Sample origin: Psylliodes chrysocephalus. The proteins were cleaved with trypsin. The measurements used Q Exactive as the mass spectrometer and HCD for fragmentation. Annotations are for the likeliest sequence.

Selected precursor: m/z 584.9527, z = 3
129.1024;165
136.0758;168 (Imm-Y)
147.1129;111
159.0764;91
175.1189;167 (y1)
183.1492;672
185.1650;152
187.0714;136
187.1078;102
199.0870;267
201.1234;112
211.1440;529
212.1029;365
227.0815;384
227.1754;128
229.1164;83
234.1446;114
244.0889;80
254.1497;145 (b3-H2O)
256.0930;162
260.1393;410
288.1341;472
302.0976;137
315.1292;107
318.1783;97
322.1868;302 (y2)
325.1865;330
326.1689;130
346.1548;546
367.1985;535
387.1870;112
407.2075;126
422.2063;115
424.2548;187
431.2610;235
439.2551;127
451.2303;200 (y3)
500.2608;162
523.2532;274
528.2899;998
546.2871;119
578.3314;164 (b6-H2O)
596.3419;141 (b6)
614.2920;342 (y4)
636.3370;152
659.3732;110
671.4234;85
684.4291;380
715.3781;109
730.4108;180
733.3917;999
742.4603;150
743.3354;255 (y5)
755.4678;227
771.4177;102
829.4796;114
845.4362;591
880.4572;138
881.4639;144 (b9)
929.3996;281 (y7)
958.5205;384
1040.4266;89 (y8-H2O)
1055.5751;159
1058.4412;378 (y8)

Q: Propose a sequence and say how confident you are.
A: ATVPNLVEGEEYEFR, probability 99%
Probably mixed in: LPIDALDLGNK (2+), giving y1 147.11, b2 211.14, y3 318.18, y4 431.26, b4 439.26, y5 546.29, y6 659.37, y7 730.41, y8 845.44, y9 958.52, y10 1055.58